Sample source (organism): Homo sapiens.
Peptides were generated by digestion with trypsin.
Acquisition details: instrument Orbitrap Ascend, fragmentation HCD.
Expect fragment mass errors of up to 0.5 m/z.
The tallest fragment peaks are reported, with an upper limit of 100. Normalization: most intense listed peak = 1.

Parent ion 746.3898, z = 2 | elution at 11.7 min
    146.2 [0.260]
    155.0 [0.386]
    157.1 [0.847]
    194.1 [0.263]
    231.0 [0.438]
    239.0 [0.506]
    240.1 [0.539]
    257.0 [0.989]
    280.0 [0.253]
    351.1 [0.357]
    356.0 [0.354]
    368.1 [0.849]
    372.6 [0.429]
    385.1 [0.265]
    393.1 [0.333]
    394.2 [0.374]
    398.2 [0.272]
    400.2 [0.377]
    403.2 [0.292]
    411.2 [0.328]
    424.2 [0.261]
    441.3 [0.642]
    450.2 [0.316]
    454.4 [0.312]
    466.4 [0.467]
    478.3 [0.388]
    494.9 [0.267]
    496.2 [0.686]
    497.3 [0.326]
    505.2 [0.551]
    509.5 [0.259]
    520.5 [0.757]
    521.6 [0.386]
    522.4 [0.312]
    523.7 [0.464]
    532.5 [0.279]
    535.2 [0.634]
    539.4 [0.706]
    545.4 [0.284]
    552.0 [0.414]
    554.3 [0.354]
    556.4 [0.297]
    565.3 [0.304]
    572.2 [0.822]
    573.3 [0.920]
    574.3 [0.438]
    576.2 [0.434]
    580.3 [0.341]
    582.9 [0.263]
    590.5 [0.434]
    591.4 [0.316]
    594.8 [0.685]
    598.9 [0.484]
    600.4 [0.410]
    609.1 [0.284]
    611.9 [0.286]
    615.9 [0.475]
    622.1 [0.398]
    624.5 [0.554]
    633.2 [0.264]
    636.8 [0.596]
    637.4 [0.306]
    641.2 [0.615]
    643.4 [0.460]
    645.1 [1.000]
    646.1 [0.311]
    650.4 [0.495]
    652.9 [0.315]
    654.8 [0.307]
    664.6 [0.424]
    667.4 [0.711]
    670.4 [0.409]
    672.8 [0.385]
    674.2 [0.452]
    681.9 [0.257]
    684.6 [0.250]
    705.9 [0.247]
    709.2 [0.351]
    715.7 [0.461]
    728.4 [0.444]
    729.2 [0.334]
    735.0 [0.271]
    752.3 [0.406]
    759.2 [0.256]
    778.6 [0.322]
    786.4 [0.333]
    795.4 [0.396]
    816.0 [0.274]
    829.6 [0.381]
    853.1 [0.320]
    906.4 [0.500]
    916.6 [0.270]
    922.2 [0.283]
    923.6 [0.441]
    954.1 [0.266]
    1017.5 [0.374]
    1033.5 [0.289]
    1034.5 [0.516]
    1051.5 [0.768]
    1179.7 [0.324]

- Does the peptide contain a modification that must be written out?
  Yes, the peptide is modified: a heavy SILAC label on K12.

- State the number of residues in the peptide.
  12 residues in total.

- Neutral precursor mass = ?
  Applying (m/z − 1.00728) × 2 yields 1490.765 Da.

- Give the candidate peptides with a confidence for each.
  ALQQQQQQQQQK(+8) (confidence 99%)

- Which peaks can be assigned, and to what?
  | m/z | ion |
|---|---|
| 155.0 | y1 |
| 157.1 | a2 |
| 398.2 | y6^2+ |
| 411.2 | y3 |
| 424.2 | b4-17 |
| 441.3 | b4 |
| 539.4 | y4 |
| 590.5 | y9^2+ |
| 667.4 | y5 |
| 795.4 | y6 |
| 923.6 | y7 |
| 1051.5 | y8 |
| 1179.7 | y9 |

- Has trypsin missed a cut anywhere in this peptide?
  No site was missed.

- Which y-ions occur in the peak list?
  y1, y3, y4, y5, y6, y7, y8 and y9.

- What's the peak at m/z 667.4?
  The signal at m/z 667.4 corresponds to y5, namely the last 5 residues (QQQQK), charge 1+.

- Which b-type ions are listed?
  b4.